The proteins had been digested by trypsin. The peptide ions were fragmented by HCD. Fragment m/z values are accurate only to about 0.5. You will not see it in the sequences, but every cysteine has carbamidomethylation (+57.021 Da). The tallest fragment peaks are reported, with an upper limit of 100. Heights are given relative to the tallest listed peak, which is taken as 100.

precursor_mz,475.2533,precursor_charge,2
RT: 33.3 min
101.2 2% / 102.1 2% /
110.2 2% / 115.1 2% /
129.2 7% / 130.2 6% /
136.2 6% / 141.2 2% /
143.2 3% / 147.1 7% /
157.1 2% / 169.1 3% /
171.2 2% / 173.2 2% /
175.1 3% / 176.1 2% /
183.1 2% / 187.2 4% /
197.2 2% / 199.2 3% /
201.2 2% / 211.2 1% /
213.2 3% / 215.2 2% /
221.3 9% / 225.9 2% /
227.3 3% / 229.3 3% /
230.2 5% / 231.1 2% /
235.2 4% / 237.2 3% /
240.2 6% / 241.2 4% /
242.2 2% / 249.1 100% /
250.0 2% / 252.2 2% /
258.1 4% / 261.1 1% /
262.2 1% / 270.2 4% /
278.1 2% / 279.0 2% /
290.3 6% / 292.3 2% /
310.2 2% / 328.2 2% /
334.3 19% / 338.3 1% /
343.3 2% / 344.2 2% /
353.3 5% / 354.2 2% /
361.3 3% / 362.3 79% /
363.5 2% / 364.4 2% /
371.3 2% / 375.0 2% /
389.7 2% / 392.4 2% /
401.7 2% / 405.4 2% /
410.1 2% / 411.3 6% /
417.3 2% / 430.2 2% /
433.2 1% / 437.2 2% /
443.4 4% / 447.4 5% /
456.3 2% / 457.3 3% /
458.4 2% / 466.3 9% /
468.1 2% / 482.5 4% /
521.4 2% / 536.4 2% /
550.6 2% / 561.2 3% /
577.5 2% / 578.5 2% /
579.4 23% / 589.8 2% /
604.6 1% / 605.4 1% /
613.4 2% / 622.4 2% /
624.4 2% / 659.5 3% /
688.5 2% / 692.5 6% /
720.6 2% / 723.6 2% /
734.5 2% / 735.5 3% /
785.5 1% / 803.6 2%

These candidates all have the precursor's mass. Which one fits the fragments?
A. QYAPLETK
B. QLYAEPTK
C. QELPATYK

Candidate C: QELPATYK.

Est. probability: 99%
Interpreted peaks: 129.2 is y1-H2O, 136.2 is imm(Y), 147.1 is y1, 230.2 is a2, 240.2 is b2-H2O, 258.1 is b2, 310.2 is y2, 353.3 is b3-H2O, 411.3 is y3, 466.3 is precursor-H2O 2+, 521.4 is b5-H2O, 579.4 is y5, 622.4 is b6-H2O, 692.5 is y6